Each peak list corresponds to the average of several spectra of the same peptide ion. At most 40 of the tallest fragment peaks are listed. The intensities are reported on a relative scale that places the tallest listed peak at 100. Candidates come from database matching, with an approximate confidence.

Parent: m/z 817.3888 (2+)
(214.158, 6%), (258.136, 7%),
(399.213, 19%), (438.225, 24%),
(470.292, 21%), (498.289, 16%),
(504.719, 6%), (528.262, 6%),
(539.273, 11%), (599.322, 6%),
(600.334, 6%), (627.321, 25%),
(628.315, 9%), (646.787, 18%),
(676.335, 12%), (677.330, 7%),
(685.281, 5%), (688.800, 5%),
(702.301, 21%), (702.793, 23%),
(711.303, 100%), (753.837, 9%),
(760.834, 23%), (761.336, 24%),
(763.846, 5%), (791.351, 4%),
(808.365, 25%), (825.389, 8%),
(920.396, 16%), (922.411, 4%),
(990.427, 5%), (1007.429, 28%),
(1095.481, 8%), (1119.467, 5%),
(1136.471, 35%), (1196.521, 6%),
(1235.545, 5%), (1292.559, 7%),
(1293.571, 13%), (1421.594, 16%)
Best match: LVEGVESEDHTYQK
Confidence: confident, 99%
Chemical formula: C70H108N18O27
Theoretical neutral mass: 1632.7631 Da
Bonds covered: 11 of 13
Residues the ladder does not order: Y12-K14
Annotation:
y2-NH3	258.14
b4	399.21
y3	438.23
a5	470.29
b5	498.29
y4	539.27
a6	599.32
b6	627.32
b6 iso1	628.32
y11++	646.79
y5	676.34
y5 iso1	677.33
y12-H2O++	702.30
y12-NH3++	702.79
y12++	711.30
y13++	760.83
y13++ iso1	761.34
y6	791.35
p-H2O++	808.37
b8-H2O	825.39
y7	920.40
y8	1007.43
b10	1095.48
y9	1136.47
b11	1196.52
y10	1235.55
y11	1292.56
y12	1421.59

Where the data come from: Source organism: Zea mays. Fragmentation: CID.